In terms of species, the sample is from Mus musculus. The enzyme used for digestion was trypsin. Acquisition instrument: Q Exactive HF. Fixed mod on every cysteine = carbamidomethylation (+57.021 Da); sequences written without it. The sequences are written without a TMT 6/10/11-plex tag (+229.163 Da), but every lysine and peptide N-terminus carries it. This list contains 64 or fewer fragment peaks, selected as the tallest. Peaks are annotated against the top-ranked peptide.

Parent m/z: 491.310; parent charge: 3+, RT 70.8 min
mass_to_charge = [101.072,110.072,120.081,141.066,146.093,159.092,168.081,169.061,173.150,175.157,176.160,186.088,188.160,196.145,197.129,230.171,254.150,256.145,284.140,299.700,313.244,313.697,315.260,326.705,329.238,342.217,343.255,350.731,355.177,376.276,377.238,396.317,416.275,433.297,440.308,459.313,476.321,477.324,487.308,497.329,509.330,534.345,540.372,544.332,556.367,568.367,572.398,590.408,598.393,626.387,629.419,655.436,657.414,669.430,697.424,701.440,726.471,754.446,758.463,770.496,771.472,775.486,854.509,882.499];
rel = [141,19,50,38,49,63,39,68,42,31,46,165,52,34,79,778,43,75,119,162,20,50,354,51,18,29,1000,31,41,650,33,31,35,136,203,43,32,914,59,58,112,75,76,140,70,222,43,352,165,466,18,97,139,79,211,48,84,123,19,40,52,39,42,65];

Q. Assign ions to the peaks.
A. y1 +K at 376.28, y2 +T at 477.32, y3 +L at 590.41, y5 +GQ at 775.49, b1 +L at 343.26, b2 +P at 440.31, b3 +W at 626.39, b4 +A at 697.42, b5 +G at 754.45, b6 +Q at 882.50, y2-H2O at 459.31, y3-H2O at 572.40, y4-NH3 at 701.44, y4-H2O²⁺ at 350.73, y5-NH3 at 758.46, a1 at 315.26, a3 at 598.39, a4 at 669.43, a6 at 854.51, int. GQ at 186.09, int. PW-CO at 256.15, int. PW at 284.14, int. PWA at 355.18, Q immonium at 101.07, W immonium at 159.09, tag ion at 230.17

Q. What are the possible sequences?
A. LPWAGQLTK (0.99)

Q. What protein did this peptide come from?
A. Pre-B-cell leukemia transcription factor-interacting protein 1 (Pbxip1, Q3TVI8), residues 622 to 630.

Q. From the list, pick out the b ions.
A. b1, b2, b3, b4, b5 and b6.

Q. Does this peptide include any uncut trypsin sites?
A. Zero.

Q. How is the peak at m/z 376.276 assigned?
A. At m/z 376.276: y1, corresponding to the last residue (K), charge 1+.